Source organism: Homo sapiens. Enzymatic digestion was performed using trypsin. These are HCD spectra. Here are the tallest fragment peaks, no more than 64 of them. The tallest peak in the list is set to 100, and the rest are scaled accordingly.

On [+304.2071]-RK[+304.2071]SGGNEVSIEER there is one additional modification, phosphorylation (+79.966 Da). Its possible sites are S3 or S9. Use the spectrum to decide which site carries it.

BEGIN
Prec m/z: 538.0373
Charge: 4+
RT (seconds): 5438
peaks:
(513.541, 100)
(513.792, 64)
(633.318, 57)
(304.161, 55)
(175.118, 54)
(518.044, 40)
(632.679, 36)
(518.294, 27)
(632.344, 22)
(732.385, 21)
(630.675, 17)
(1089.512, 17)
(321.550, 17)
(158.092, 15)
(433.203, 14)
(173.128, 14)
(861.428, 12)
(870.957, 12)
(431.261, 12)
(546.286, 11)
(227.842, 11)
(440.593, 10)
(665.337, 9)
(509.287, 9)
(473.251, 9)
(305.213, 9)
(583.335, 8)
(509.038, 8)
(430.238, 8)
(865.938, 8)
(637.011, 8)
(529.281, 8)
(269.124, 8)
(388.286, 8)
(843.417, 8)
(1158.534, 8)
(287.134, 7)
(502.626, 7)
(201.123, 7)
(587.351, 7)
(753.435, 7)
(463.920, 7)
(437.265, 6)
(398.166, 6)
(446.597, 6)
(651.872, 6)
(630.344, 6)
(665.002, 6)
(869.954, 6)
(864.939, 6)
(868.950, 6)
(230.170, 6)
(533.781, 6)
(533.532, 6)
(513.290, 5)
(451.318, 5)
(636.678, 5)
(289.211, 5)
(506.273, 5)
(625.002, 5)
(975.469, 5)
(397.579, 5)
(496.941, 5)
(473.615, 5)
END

The location is S3: [+304.2071]-RK[+304.2071]S[+79.9663]GGNEVSIEER. A fit to y5 at 633.318, y6 at 732.385 and y10 at 1089.512 is obtained with S3 and not with S9.

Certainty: 99%
Ion assignments:
y1-17 158.092
internal SI-28 173.128
y1 175.118
internal SI 201.123
y2-17 287.134
y2 304.161
cleaved tag 305.213
b6(3+) 430.238
y3 433.203
b7(3+) 473.251
b8(3+) 506.273
p-98(4+) 513.541
p-98(4+) isotope 513.792
p-18(4+) 533.532
p-17(4+) 533.781
y4 546.286
y5 633.318
y6 732.385
b9-98(2+) 753.435
y7-18 843.417
y7 861.428
y8 975.469
y10 1089.512
y11-98 1158.534